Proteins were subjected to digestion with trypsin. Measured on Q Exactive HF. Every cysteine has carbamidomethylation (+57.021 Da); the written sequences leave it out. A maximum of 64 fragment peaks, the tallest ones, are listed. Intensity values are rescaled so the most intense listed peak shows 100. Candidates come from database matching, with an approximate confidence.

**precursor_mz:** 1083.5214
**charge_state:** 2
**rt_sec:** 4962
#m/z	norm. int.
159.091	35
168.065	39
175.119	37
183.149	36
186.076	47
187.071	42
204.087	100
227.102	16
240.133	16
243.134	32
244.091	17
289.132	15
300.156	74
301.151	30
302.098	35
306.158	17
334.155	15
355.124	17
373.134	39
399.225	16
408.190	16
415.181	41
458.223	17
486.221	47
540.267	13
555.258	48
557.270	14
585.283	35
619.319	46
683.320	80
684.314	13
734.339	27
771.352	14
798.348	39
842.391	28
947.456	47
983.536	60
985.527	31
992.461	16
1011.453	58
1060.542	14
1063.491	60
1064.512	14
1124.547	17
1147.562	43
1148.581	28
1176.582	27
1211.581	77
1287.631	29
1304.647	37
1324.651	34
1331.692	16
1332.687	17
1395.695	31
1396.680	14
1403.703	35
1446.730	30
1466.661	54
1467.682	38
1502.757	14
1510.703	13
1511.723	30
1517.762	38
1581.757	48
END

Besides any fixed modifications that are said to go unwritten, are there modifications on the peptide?
Yes, as follows: oxidation on M19.

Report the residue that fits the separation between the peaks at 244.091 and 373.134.
The gap is 129.043, which matches glutamate (E), residue mass 129.043.

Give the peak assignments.
| m/z | ion |
|---|---|
| 408.19 | y3 +M[+15.9949]NK |
| 555.26 | y4 +F |
| 683.32 | y6 +GA |
| 798.35 | y7 +D |
| 1011.45 | y9 +NV |
| 1124.55 | y10 +I |
| 1211.58 | y11 +S |
| 1324.65 | y12 +L |
| 1395.70 | y13 +A |
| 1510.70 | y14 +D |
| 1581.76 | y15 +A |
| 187.07 | b2 +AD |
| 244.09 | b3 +G |
| 373.13 | b4 +E |
| 486.22 | b5 +L |
| 585.28 | b6 +V |
| 771.35 | b8 +AD |
| 842.39 | b9 +A |
| 619.32 | y6-CH4SO |
| 947.46 | y9-CH4SO |
| 1060.54 | y10-CH4SO |
| 1331.69 | y13-CH4SO |
| 1446.73 | y14-CH4SO |
| 1517.76 | y15-CH4SO |
| 355.12 | b4-H2O |
| 458.22 | a5 |
| 300.16 | internal-GEL |
| 302.10 | internal-DGE |
| 399.23 | internal-GELV |
| 415.18 | internal-DGEL |
| 1332.69 | y13-CH4SO isotope |

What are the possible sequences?
ADGELVADALSINVDGAFM[+15.9949]NK
How sure: confident, 99%
Other possibilities: none

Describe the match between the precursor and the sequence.
A theoretical m/z of 1083.5228 puts the error at -1.3 ppm.

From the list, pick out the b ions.
b2, b3, b4, b5, b6, b8 and b9.